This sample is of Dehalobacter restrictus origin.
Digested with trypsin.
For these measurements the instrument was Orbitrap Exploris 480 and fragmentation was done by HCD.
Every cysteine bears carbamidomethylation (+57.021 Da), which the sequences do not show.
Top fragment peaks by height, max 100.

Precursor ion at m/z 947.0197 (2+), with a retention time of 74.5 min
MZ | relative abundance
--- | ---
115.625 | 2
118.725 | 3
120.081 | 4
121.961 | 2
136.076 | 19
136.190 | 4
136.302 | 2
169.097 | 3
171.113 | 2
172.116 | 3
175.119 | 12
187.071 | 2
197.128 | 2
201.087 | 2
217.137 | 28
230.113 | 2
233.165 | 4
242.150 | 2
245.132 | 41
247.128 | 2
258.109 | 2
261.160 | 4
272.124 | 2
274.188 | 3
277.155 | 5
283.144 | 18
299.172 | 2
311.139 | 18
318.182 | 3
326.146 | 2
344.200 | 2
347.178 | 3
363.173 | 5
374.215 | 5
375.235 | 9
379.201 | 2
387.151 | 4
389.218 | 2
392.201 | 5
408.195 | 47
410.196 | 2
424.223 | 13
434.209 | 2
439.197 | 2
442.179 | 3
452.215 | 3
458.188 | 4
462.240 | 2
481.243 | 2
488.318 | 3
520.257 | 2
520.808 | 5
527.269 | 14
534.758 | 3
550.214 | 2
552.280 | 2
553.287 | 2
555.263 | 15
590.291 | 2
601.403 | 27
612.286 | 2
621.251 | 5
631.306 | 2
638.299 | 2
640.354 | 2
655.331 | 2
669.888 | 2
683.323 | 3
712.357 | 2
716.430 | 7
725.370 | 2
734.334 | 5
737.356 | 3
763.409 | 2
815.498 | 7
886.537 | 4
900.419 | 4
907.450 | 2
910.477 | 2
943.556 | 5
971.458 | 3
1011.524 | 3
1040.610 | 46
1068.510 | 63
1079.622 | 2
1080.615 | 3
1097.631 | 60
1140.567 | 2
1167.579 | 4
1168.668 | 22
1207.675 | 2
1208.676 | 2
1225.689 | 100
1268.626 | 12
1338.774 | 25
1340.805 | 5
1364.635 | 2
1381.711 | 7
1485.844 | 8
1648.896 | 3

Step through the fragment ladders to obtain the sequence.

With m/z 947.0197 and charge 2+, the precursor has a neutral mass of 1892.025 Da.

From a start of water plus a proton (19.018), the y ions read from the C-terminal end:
y1 175.119: +156.101 = R
y2 274.188: +99.069 = V
y3 375.235: +101.047 = T
y4 488.318: +113.083 = L/I
y5 601.403: +113.085 = L/I
y6 716.430: +115.027 = D
y7 815.498: +99.068 = V
y8 886.537: +71.039 = A
y9 943.556: +57.019 = G
y10 1040.610: +97.054 = P
y11 1097.631: +57.021 = G
y12 1168.668: +71.037 = A
y13 1225.689: +57.021 = G
y14 1338.774: +113.085 = L/I
y15 1485.844: +147.070 = F
y16 1648.896: +163.052 = Y
Step from the last y ion to MH+: 244.14 = a gap (could be F + P, or L/I + M, in either order)

Stepping through the b ions from the N-terminus, beginning from a proton (1.007):
b2 245.132: +244.125 = a gap (could be F + P, or L/I + M, in either order)
b3 408.195: +163.063 = Y
b4 555.263: +147.068 = F
b6 725.370: +170.107 = a gap (could be A + V, or G + L/I, in either order)

Result: [244.125 Da]YFLGAGPGAVDLLTVR, incomplete where a mass is shown. Mass does not tell L from I, so L stands for either.

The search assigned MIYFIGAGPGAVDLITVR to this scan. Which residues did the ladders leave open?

244.125 Da is MI, whose residues add up to 244.125.
Calculated mass 1892.023 Da; observed 1892.025 Da.

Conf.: firm, 99%
Annotation: imm F at 120.081; imm Y at 136.076; IG internal at 171.113; y1+ at 175.119; a2+ at 217.137; FI-CO internal at 233.165; IGA internal at 242.150; b2+ at 245.132; FI internal at 261.160; y2+ at 274.188; IY internal at 277.155; YF-CO internal at 283.144; IGAG internal at 299.172; YF internal at 311.139; FIG internal at 318.182; y3+ at 375.235; FIGA internal at 389.218; b3+ at 408.195; IYF internal at 424.223; YFIG internal at 481.243; y4+ at 488.318; y10++ at 520.808; a4+ at 527.269; b4+ at 555.263; y5+ at 601.403; y14++ at 669.888; y6+ at 716.430; b6+ at 725.370; y7+ at 815.498; y8+ at 886.537; y9+ at 943.556; y10+ at 1040.610; y11-H2O+ at 1079.622; y11+ at 1097.631; y12+ at 1168.668; y13-H2O+ at 1207.675; y13-H2O+ isotope at 1208.676; y13+ at 1225.689; y14+ at 1338.774; y15+ at 1485.844; y16+ at 1648.896
Likely also present: LMVLNYPNNPTAAVAQETFFNEVVR [z=3] - b3+ at 344.200; y6+ at 763.409; y7+ at 910.477; y8+ at 1011.524; y9+ at 1140.567; y10+ at 1268.626